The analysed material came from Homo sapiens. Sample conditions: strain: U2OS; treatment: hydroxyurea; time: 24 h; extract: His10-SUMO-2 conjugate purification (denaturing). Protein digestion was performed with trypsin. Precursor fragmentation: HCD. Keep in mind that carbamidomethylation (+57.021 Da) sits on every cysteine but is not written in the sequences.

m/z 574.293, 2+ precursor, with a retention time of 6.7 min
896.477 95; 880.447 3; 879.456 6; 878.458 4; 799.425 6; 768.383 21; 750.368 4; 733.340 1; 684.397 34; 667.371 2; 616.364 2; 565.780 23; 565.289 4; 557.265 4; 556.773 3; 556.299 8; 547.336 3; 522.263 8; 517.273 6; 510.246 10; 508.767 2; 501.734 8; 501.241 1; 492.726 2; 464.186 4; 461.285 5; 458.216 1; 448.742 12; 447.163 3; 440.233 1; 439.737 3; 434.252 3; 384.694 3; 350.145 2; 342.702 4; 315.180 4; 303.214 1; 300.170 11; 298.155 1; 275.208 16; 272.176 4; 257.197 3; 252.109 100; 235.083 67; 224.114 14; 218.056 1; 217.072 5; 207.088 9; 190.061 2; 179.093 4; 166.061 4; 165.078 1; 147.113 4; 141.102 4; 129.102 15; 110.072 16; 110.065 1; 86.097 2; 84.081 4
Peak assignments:
| m/z | ion |
|---|---|
| 147.11 | y1 +K |
| 303.21 | y2 +R |
| 434.25 | y3 +M |
| 547.34 | y4 +L |
| 684.40 | y5 +H |
| 342.70 | y5++ |
| 799.43 | y6 +D |
| 896.48 | y7 +P |
| 448.74 | y7++ |
| 517.27 | y8++ +H |
| 252.11 | b2 +NH |
| 464.19 | b4 +PD |
| 501.24 | b8++ |
| 129.10 | y1-H2O |
| 667.37 | y5-NH3 |
| 878.46 | y7-H2O |
| 879.46 | y7-NH3 |
| 439.74 | y7-H2O++ |
| 440.23 | y7-NH3++ |
| 235.08 | b2-NH3 |
| 447.16 | b4-NH3 |
| 492.73 | b8-NH3++ |
| 224.11 | a2 |
| 565.29 | p-H2O++ |
| 565.78 | p-NH3++ |
| 350.15 | internal HPD |
| 750.37 | internal PDHLMR |
| 84.08 | immonium K-NH3 |
| 86.10 | immonium L/I |
| 110.07 | immonium H |
Putative IDs: {"NHPDHLMRK": "confident"}
Modified residues: none
Elemental formula: C48H78N18O13S
Calculated monoisotopic mass: 1146.5716 Da
Intensity explained: 75%
Measured neutral mass: 1146.571 Da